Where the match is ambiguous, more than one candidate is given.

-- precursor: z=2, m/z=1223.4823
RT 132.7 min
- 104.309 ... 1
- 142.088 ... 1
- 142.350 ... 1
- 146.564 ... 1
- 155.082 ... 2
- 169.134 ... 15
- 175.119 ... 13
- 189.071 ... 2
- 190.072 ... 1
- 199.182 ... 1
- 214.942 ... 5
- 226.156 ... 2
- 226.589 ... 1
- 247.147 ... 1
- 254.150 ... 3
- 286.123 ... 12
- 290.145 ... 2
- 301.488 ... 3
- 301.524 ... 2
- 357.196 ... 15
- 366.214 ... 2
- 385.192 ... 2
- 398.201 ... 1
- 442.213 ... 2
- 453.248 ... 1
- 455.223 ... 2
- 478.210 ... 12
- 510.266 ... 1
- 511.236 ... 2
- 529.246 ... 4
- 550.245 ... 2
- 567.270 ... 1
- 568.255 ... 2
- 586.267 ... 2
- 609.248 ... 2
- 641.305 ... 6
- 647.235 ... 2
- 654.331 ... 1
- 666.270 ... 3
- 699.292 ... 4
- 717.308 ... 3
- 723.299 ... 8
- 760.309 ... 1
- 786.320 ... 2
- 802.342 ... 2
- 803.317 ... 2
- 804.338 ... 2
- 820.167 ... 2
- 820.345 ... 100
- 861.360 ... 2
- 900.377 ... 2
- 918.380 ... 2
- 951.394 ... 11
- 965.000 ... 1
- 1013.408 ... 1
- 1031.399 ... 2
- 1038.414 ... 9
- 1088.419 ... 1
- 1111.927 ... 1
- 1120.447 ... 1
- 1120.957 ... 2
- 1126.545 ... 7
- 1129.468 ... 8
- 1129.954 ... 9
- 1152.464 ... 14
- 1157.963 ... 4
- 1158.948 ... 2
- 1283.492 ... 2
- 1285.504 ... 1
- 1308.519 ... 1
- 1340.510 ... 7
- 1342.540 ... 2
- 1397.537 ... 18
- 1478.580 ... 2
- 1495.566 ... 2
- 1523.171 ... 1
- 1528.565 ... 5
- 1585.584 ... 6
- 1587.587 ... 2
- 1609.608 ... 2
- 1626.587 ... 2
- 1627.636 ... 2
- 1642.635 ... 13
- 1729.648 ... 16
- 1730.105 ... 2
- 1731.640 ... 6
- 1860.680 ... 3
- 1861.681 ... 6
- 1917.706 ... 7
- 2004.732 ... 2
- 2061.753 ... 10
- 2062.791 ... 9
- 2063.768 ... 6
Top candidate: MGPVGSGMSGGMGGMNSMPGGMGMDR 0.99
Modified residues: none; Elemental formula: C93H156N30O33S7; Theoretical neutral mass: 2444.9496 Da; Precursor error: +0.2 ppm; Intensity explained: 76%; Bond coverage: 24 of 25; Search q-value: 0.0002; Source protein: Myelin expression factor 2 (MYEF2, A0A8V0Z5S9); Position in protein: 475-500; Measured neutral mass: 2444.950 Da; Order not fixed by the main ion series: G23-M24
Fragment matches: [(155.082, "internal-GP"), (175.119, "y1"), (189.071, "b2"), (254.150, "internal-GPV"), (286.123, "b3"), (290.145, "y2"), (357.196, "a4"), (385.192, "b4"), (398.201, "internal-PVGSG"), (442.213, "b5"), (478.210, "y4"), (511.236, "b6-H2O"), (529.246, "b6"), (568.255, "b7-H2O"), (586.267, "b7"), (609.248, "y5"), (666.270, "y6"), (699.292, "b8-H2O"), (717.308, "b8"), (723.299, "y7"), (786.320, "b9-H2O"), (802.342, "y8-H2O"), (803.317, "y8-NH3"), (804.338, "b9"), (820.345, "y8"), (861.360, "b10"), (900.377, "b11-H2O"), (918.380, "b11"), (951.394, "y9"), (1031.399, "y22++"), (1038.414, "y10"), (1088.419, "b13-H2O"), (1120.447, "y24-H2O++"), (1120.957, "y24-NH3++"), (1129.468, "y24++"), (1152.464, "y11"), (1157.963, "y25++"), (1283.492, "y12"), (1340.510, "y13"), (1397.537, "y14"), (1478.580, "b17-NH3"), (1495.566, "b17"), (1528.565, "y15"), (1585.584, "y16"), (1609.608, "b18-NH3"), (1642.635, "y17"), (1729.648, "y18"), (1860.680, "y19"), (1861.681, "y19 iso1"), (1917.706, "y20"), (2004.732, "y21"), (2061.753, "y22")]

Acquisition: Conditions of this sample: organism: Gallus gallus; fraction: high-pH fraction 7. The peptides come from proteins digested with trypsin. Fragmentation was carried out by HCD, with Q Exactive as the instrument.